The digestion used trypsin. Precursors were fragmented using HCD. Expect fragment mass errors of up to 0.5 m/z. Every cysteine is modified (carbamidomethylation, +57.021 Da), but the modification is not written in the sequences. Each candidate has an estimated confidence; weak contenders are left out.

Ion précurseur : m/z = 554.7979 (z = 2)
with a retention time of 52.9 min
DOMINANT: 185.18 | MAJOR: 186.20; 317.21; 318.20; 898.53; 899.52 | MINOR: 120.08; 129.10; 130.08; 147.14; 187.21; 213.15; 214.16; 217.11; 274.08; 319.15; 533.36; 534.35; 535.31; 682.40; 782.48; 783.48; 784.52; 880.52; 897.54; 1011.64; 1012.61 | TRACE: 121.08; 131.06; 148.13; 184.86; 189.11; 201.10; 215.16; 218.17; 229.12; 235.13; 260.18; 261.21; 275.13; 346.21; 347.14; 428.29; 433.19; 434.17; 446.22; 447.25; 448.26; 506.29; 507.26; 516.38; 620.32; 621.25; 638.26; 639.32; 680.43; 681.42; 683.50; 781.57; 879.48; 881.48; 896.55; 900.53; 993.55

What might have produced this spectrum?
VLDTFSEGLK, 98%

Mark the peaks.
{"a2": 185.18, "y3": 317.21, "y1": 147.14, "imm(F)": 120.08, "b2": 213.15, "y1-H2O": 129.10, "y5": 533.36, "y4": 446.22, "y8": 896.55, "y6": 680.43, "y7": 781.57, "y2": 260.18, "y8-NH3": 879.48, "y5-NH3": 516.38, "y4-H2O": 428.29}